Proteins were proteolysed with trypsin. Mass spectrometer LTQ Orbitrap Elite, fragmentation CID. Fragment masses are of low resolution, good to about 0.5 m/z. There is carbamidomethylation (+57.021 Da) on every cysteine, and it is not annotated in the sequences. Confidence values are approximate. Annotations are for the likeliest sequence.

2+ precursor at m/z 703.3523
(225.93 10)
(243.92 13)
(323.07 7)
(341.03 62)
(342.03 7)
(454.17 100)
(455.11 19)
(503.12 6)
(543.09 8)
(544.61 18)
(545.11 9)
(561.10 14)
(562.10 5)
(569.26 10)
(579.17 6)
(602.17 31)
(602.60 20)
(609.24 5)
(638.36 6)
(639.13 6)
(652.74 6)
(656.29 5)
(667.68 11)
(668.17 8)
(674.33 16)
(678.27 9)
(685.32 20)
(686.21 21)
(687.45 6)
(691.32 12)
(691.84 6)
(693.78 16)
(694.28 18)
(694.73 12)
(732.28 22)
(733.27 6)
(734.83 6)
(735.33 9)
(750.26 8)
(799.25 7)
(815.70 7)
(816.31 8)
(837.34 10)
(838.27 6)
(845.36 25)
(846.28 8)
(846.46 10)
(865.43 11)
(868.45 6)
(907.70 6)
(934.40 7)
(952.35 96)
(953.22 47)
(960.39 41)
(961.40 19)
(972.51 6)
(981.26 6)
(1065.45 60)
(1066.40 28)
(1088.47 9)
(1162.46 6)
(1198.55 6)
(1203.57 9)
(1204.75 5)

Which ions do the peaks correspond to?
243.92	y2
341.03	y3
454.17	y4
569.26	y5
732.28	y6
845.36	y7
960.39	y8
1088.47	y9
544.61	y9^2
1203.57	y10
602.17	y10^2
667.68	y11^2
561.10	b5
674.33	b6
837.34	b7
952.35	b8
1065.45	b9
1162.46	b10
323.07	y3-H2O
543.09	b5-H2O
656.29	b6-H2O
934.40	b8-H2O
694.28	parent-H2O^2
455.11	y4 M+1
562.10	b5 M+1
733.27	y6 M+1
838.27	b7 M+1
846.28	y7 M+1
953.22	b8 M+1
961.40	y8 M+1
1066.40	b9 M+1
1204.75	y10 M+1

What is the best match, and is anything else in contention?
AMDKDLYDLPPK - firm